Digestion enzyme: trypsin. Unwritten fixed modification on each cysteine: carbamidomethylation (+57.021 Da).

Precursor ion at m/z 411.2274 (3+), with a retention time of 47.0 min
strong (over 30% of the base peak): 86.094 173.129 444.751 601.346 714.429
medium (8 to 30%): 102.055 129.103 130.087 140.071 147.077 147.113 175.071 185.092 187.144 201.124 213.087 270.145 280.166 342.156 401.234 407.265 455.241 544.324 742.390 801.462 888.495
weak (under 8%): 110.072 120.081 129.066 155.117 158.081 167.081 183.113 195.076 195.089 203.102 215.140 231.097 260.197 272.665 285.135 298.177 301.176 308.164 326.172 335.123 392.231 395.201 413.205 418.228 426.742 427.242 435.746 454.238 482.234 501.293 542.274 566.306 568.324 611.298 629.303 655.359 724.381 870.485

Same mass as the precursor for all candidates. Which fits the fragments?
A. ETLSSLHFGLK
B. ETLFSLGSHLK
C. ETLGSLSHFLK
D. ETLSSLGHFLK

Candidate D.

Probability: 99%
Labelled peaks: y1 (147.113) | y2 (260.197) | y3 (407.265) | y4 (544.324) | y4 2+ (272.665) | y5 (601.346) | y5 2+ (301.176) | y6 (714.429) | y7 (801.462) | y7 2+ (401.234) | y8 (888.495) | y8 2+ (444.751) | y9 2+ (501.293) | b2 (231.097) | b8 2+ (413.205) | y1-H2O (129.103) | y1-NH3 (130.087) | y7-H2O 2+ (392.231) | y8-H2O (870.485) | y8-H2O 2+ (435.746) | b2-H2O (213.087) | b3-H2O (326.172) | a1 (102.055) | a2 (203.102) | int. SS-CO (147.077) | int. LS-CO (173.129) | int. SS (175.071) | int. LS-H2O (183.113) | int. TL-CO (187.144) | int. GH (195.089) | int. LS (201.124) | int. TL (215.140) | int. HF (285.135) | int. GHF (342.156) | int. SLGH (395.201) | int. LGHF (455.241) | Imm-H (110.072) | Imm-F (120.081)